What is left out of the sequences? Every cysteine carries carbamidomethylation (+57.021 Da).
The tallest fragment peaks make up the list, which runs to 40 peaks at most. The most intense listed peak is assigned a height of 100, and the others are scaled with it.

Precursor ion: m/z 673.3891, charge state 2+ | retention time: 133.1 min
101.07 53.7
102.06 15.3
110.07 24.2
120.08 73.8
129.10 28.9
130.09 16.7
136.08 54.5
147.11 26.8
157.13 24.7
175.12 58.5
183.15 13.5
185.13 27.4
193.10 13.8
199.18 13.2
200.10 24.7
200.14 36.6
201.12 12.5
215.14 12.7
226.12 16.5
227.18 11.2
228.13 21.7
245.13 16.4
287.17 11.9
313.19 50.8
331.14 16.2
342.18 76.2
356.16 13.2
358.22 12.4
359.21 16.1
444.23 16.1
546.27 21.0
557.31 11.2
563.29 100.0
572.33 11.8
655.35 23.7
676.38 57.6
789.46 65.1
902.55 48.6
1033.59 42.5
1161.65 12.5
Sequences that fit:
1. IAQMLLLPQYR: 0.99
Mass error: +3.6 ppm
Backbone bonds with an ion: 7 of 10
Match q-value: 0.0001
Source protein: Histone acetyltransferase type B catalytic subunit (hat-1, Q21484)
Species: Caenorhabditis elegans
Precursor neutral mass: 1344.764 Da
Identified fragments: 101.07: immonium Q, 136.08: immonium Y, 157.13: a2, 175.12: y1, 185.13: b2, 199.18: LL-CO internal, 200.10: AQ internal, 226.12: PQ internal, 227.18: LL internal, 245.13: ML internal, 313.19: b3, 358.22: MLL internal, 444.23: b4, 546.27: y4-NH3, 557.31: b5, 563.29: y4, 676.38: y5, 789.46: y6, 902.55: y7, 1033.59: y8, 1161.65: y9

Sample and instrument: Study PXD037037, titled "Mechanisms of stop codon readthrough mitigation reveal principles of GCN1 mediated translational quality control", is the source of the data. The study covers Caenorhabditis elegans and Homo sapiens. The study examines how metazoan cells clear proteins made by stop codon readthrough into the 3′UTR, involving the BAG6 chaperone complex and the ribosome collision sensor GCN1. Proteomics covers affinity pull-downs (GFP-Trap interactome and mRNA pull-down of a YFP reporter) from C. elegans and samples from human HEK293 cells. The digestion used trypsin. The instrument was Q Exactive HF, and the fragmentation method was HCD.